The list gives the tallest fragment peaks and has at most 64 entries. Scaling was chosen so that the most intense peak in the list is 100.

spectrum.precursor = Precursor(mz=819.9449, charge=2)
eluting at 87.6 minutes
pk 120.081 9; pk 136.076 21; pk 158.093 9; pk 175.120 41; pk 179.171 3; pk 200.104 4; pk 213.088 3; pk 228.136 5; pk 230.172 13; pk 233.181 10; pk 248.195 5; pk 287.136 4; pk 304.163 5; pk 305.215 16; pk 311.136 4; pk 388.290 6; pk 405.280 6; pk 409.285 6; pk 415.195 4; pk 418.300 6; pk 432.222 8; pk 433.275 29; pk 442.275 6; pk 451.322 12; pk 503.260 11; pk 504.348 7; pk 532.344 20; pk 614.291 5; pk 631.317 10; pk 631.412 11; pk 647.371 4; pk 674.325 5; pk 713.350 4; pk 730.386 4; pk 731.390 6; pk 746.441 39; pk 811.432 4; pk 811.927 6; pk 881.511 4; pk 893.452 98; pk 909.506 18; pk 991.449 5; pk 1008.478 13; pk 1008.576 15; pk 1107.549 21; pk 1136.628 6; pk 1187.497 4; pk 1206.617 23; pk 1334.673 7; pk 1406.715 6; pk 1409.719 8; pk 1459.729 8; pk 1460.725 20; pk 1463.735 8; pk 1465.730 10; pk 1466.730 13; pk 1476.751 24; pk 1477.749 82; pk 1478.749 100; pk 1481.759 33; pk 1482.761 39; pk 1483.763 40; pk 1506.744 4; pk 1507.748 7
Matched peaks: Y immonium 136.08; y1-NH3+ 158.09; y1+ 175.12; internal QA 200.10; internal VQ 228.14; y2-NH3+ 287.14; y2+ 304.16; tag ion 305.22; a1+ 405.28; y3-NH3+ 415.20; y3+ 432.22; b1+ 433.28; y4+ 503.26; a2+ 504.35; b2+ 532.34; y5-NH3+ 614.29; y5+ 631.32; b3+ 631.41; y6+ 730.39; b4+ 746.44; p-NH3++ 811.43; p-NH3++ M+1 811.93; a5+ 881.51; y7+ 893.45; b5+ 909.51; y8-NH3+ 991.45; y8+ 1008.48; b6+ 1008.58; y9+ 1107.55; b7+ 1136.63; y10+ 1206.62
Best match: [+304.2071]-QVVDYVQAQER (high, 99%)
Mods: a TMTpro tag on the N-terminus | Molecular formula: C65[13C]7H116N18[15N]2O23 | Calculated mass: 1637.8698 Da | Precursor mass error: +3.3 ppm | Explained intensity: 48% | Protein: Protein PML (Pml, Q60953) | Organism: Mus musculus

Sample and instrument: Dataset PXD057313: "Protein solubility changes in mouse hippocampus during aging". Material from Mus musculus was analysed. Conditions of this sample: run type: fraction series; material: hippocampus; fraction: 34. Proteolysis: trypsin. The fragmentation method was HCD, and the measurements were made on Orbitrap Exploris 480.